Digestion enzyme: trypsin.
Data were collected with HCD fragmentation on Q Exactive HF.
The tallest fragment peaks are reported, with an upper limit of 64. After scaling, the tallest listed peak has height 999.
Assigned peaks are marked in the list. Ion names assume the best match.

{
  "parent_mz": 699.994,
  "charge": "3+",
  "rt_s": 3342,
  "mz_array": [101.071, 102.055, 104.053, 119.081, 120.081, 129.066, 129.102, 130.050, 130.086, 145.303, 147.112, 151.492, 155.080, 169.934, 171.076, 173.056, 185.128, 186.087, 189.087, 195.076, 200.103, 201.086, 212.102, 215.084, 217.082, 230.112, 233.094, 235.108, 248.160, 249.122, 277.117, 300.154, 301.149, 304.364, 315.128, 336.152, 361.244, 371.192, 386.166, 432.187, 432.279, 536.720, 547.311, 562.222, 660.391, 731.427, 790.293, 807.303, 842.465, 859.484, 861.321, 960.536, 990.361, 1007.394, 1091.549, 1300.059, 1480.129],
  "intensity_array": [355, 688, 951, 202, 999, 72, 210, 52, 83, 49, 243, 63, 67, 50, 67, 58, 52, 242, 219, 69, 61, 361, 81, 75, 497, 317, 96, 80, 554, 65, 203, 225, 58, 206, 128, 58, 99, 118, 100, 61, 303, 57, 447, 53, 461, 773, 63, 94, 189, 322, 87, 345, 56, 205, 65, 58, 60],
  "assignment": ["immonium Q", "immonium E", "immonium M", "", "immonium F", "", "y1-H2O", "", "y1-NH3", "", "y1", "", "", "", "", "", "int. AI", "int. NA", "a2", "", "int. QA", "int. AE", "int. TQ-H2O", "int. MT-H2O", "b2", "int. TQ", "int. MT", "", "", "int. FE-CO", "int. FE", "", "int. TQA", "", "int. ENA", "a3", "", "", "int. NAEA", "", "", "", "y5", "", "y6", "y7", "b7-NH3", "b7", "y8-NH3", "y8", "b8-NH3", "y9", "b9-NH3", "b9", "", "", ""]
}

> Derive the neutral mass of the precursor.
2096.960 Da, obtained as 3 × (m/z − 1.00728).

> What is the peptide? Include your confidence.
TDFENAEAEMTQAIEALSK, probability 0.99